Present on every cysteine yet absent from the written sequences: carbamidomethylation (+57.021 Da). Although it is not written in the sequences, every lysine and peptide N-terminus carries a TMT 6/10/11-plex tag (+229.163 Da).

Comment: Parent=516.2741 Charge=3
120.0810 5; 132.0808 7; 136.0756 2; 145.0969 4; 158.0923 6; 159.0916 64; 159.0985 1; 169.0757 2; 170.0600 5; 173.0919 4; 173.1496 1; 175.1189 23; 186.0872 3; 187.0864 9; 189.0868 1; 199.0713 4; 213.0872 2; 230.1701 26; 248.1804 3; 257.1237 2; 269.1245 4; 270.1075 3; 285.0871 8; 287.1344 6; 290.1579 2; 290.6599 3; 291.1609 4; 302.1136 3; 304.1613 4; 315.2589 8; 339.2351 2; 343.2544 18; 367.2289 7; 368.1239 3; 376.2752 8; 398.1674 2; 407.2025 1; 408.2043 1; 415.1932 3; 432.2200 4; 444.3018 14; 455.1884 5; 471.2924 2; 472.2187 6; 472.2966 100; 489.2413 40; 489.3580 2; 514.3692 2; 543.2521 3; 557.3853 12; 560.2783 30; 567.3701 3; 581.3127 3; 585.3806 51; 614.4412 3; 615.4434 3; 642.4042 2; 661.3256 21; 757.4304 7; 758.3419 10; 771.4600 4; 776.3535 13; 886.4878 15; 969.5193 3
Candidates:
1) LQ[Deamidated]IWDTAGQER 0.40
2) LQ[Deamidated]LWDTAGQER 0.40
3) IQ[Deamidated]LWDTAGQER 0.10
4) IQ[Deamidated]IWDTAGQER 0.10
Neutral mass: 1545.800 Da
Fragment assignments (best match): 145.0969 is int TA-28 | 158.0923 is y1-17 | 159.0916 is imm W | 173.0919 is int TA | 175.1189 is y1 | 186.0872 is int GQ | 230.1701 is cleaved tag | 257.1237 is int AGQ | 287.1344 is y2-17 | 302.1136 is int WD | 304.1613 is y2 | 315.2589 is a1 | 343.2544 is b1 | 415.1932 is y3-17 | 432.2200 is y3 | 444.3018 is a2 | 472.2187 is y4-17 | 472.2966 is b2 | 489.2413 is y4 | 543.2521 is y5-17 | 557.3853 is a3 | 560.2783 is y5 | 567.3701 is b3-18 | 585.3806 is b3 | 661.3256 is y6 | 758.3419 is y7-18 | 771.4600 is b4 | 776.3535 is y7 | 886.4878 is b5 | 969.5193 is b6-18

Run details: The sample was taken from Homo sapiens. Experimental condition: material: lung tissue; clinical group: never-smoker lung adenocarcinoma without EGFR or ALK alteration; extract: tryptic peptides, high-pH reversed-phase fraction, global proteome; fraction: 10. The protease here was trypsin. Tandem mass spectra were obtained on Q Exactive by means of HCD fragmentation.